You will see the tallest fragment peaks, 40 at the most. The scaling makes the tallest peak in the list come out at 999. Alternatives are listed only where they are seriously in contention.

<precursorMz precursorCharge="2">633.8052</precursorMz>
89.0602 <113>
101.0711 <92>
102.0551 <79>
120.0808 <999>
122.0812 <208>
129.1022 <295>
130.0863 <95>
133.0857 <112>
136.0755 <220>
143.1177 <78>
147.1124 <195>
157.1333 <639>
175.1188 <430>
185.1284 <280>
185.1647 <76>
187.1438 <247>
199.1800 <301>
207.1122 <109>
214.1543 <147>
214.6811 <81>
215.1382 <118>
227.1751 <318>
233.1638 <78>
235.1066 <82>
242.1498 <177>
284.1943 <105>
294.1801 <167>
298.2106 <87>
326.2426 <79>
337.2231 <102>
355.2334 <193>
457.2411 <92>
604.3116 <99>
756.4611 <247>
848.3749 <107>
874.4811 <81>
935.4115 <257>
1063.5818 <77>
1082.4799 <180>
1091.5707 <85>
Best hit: ALFSEDFYFK (almost certain)
Formula: C63H83N11O17
Calculated monoisotopic mass: 1265.5968 Da
Protein match: Uncharacterized protein (PANT1444_LOCUS20710, A0A7S0I4Z8)
Location: 100-109
Precursor neutral mass: 1265.596 Da
Fragment assignments:
89.0602 <113> <n/a>
101.0711 <92> <n/a>
102.0551 <79> <imm E>
120.0808 <999> <imm F>
122.0812 <208> <n/a>
129.1022 <295> <y1-H2O>
130.0863 <95> <y1-NH3>
133.0857 <112> <n/a>
136.0755 <220> <imm Y>
143.1177 <78> <n/a>
147.1124 <195> <y1>
157.1333 <639> <a2>
175.1188 <430> <n/a>
185.1284 <280> <b2>
185.1647 <76> <n/a>
187.1438 <247> <n/a>
199.1800 <301> <n/a>
207.1122 <109> <internal FS-CO>
214.1543 <147> <n/a>
214.6811 <81> <n/a>
215.1382 <118> <n/a>
227.1751 <318> <n/a>
233.1638 <78> <n/a>
235.1066 <82> <internal FS>
242.1498 <177> <n/a>
284.1943 <105> <n/a>
294.1801 <167> <y2>
298.2106 <87> <n/a>
326.2426 <79> <n/a>
337.2231 <102> <n/a>
355.2334 <193> <n/a>
457.2411 <92> <y3>
604.3116 <99> <y4>
756.4611 <247> <n/a>
848.3749 <107> <y6>
874.4811 <81> <n/a>
935.4115 <257> <y7>
1063.5818 <77> <n/a>
1082.4799 <180> <y8>
1091.5707 <85> <n/a>

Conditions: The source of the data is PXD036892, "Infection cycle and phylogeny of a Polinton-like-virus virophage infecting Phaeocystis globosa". Conditions of this sample: method: Q Exactive HF. The protease here was trypsin. Fragmented using HCD.